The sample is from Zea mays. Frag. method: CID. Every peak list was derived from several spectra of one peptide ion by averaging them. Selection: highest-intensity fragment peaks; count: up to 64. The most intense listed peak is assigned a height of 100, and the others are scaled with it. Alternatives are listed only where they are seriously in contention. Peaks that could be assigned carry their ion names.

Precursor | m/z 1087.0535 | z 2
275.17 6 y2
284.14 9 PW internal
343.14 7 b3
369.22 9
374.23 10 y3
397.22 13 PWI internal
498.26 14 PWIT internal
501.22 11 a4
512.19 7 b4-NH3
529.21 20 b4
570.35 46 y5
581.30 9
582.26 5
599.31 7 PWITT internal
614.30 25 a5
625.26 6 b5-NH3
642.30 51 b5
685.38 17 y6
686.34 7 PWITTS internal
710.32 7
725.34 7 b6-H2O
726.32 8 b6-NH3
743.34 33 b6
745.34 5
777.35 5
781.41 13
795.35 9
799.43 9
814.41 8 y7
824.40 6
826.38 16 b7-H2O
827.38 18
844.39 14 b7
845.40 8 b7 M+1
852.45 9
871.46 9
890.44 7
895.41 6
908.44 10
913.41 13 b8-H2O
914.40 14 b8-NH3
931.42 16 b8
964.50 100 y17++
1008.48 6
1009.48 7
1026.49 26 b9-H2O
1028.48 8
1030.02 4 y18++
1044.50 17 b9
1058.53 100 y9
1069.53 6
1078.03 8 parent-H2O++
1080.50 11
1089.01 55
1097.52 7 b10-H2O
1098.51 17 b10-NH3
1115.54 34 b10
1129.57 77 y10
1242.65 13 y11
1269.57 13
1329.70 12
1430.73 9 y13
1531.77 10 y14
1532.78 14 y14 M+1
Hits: {"NMPWITTSIAPFEDPVVQK": 0.99}
Modifications: none | Formula: C100H153N23O29S | Theoretical neutral mass: 2172.0925 Da | Share of listed intensity explained: 77% | Bonds covered: 15 of 18